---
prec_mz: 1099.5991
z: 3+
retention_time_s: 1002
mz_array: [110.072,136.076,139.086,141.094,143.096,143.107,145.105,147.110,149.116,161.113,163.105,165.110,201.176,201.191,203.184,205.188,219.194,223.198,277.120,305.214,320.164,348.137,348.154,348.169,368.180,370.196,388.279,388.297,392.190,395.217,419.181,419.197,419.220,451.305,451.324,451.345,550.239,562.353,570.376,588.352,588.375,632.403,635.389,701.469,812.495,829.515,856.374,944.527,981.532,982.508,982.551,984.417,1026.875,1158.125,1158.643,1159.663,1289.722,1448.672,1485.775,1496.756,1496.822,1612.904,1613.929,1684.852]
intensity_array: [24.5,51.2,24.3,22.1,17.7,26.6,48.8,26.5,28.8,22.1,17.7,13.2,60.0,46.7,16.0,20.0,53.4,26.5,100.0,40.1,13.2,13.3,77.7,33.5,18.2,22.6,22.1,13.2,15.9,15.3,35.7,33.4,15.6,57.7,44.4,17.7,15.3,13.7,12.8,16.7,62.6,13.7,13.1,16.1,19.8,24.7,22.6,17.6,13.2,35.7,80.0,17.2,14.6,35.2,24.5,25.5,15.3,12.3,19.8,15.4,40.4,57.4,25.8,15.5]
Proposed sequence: (ac)-AYAAMK(itraq8)PTK(itraq8)PGLEESQDQIHK(itraq8)
Confidence: confident
Modified residues: acetylation on the N-terminus, an iTRAQ 8-plex tag on K6, an iTRAQ 8-plex tag on K9 and an iTRAQ 8-plex tag on K21 | Calculated mass: 3295.8003 Da | Explained intensity: 45% | Bond coverage: 12 of 20 | Precursor neutral mass: 3295.775 Da | Residues whose order the peaks leave open: A1-Y2, P7-K9, P10-E14, S15-Q16
Peak identities:
277.120 → b2
982.551 → b6
348.154 → b3
588.375 → y2
1612.904 → b9
136.076 → imm(Y)
451.324 → y1
305.214 → whole tag
1158.125 → y15++
419.197 → b4
1613.929 → b9 isotope
1159.663 → y7
829.515 → y4
110.072 → imm(H)
1158.643 → y15++ isotope
812.495 → y4-NH3
944.527 → y5
701.469 → y3
1684.852 → y12
1289.722 → b18-H2O++
550.239 → b5
320.164 → a3
635.389 → internal AMK(itraq8)

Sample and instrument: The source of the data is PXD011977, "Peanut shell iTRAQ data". Sample origin: Arachis hypogaea. The sample: run type: fraction series; material: shell; extract: high-pH reversed-phase peptide fraction; itraq channels: mixed treatment conditions. Proteins were cut into peptides with trypsin. MS instrument: TripleTOF 5600.